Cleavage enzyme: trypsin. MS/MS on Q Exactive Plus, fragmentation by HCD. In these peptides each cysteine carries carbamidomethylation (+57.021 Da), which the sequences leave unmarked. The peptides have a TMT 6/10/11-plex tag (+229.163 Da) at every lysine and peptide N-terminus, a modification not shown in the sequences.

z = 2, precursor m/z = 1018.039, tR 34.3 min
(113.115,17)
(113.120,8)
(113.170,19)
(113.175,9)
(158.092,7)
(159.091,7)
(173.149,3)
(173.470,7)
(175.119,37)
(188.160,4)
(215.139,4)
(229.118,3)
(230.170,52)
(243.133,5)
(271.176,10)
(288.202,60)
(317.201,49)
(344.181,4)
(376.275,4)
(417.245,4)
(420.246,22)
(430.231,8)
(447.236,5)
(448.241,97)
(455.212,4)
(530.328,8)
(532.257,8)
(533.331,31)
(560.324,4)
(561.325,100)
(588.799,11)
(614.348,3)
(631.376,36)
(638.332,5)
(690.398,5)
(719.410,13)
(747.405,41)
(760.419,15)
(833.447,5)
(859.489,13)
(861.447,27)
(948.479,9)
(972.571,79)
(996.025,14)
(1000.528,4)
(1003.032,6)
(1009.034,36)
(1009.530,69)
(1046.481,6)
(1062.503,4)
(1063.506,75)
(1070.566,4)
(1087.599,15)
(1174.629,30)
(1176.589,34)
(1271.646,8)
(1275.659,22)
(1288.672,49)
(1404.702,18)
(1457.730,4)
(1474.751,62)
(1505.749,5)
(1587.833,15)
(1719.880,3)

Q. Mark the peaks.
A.
  175.119 y1+ +R
  288.202 y2+ +L
  417.245 y3+ +E
  530.328 y4+ +L
  631.376 y5+ +T
  760.419 y6+ +E
  859.489 y7+ +V
  972.571 y8+ +L
  1087.599 y9+ +D
  1174.629 y10+ +S
  1288.672 y11+ +N
  1474.751 y12+ +W
  1587.833 y13+ +I
  317.201 b1+ +S
  448.241 b2+ +M
  561.325 b3+ +I
  747.405 b4+ +W
  861.447 b5+ +N
  948.479 b6+ +S
  1063.506 b7+ +D
  1176.589 b8+ +L
  1275.659 b9+ +V
  1404.702 b10+ +E
  1505.749 b11+ +T
  158.092 y1-NH3+
  271.176 y2-NH3+
  614.348 y5-NH3+
  1070.566 y9-NH3+
  1271.646 y11-NH3+
  1457.730 y12-NH3+
  430.231 b2-H2O+
  1046.481 b7-NH3+
  420.246 a2+
  533.331 a3+
  719.410 a4+
  833.447 a5+
  1009.034 precursor-H2O++
  1009.530 precursor-NH3++
  215.139 internal TL
  229.118 internal DL
  243.133 internal LE
  344.181 internal ETL
  159.091 immonium W
  230.170 tag ion

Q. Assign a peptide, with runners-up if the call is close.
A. SMIWNSDLVETLELR, probability 99%

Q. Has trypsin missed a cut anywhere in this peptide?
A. Zero missed sites.